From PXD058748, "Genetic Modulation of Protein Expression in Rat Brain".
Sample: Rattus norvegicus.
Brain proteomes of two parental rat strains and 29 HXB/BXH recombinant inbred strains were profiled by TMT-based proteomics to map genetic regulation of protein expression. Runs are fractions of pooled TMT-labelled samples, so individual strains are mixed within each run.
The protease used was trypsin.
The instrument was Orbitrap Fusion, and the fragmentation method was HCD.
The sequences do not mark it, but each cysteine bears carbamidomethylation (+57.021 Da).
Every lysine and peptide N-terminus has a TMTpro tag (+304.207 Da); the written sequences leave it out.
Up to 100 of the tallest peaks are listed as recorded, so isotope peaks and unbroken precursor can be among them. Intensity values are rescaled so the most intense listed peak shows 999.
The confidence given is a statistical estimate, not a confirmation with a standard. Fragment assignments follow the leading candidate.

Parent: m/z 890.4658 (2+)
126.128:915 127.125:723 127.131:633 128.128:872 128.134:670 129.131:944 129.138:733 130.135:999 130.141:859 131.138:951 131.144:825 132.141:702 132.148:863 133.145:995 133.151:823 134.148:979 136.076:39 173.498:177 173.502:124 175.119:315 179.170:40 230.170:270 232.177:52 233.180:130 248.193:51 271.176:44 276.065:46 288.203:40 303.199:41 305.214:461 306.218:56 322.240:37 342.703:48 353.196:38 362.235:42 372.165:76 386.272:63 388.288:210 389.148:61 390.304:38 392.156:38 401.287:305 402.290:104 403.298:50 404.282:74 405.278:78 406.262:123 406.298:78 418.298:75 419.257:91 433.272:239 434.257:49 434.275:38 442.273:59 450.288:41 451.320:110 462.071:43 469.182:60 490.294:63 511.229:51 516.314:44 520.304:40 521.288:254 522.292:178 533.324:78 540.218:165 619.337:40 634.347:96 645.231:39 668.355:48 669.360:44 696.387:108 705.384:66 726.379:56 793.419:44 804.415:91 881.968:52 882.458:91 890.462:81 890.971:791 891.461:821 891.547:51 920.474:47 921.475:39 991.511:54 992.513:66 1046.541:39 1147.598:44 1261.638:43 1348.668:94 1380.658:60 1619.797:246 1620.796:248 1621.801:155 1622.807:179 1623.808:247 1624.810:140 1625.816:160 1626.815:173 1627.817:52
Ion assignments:
175.119 → y1 +R
288.203 → y2 +I
401.287 → y3 +I
516.314 → y4 +D
433.272 → b1 +Q
520.304 → b2 +S
634.347 → b3 +N
705.384 → b4 +A
920.474 → b6 +SQ
991.511 → b7 +A
271.176 → y2-NH3
405.278 → a1
305.214 → tag ion
126.128 → tag reporter
127.125 → tag reporter
127.131 → tag reporter
128.128 → tag reporter
128.134 → tag reporter
129.131 → tag reporter
129.138 → tag reporter
130.135 → tag reporter
130.141 → tag reporter
131.138 → tag reporter
131.144 → tag reporter
132.141 → tag reporter
132.148 → tag reporter
133.145 → tag reporter
133.151 → tag reporter
134.148 → tag reporter
306.218 → tag ion iso1
402.290 → y3 iso1
434.275 → b1 iso1
921.475 → b6 iso1
992.513 → b7 iso1
Sequence: QSNASQALCDIIR 99%
Elemental formula: C67[13C]7H127N21[15N]2O25S | Monoisotopic mass: 1778.9270 Da | Share of listed intensity explained: 68% | Cleavages seen: 10 of 12 | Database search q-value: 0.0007 | Protein: Protein phosphatase 6, regulatory subunit 2 (Ppp6r2, A0A0G2JV49) | Position in protein: 208-220 | Protein's organism: Rattus norvegicus | Observed mass: 1778.917 Da | Residues the ladder does not order: S5-Q6, L8-C9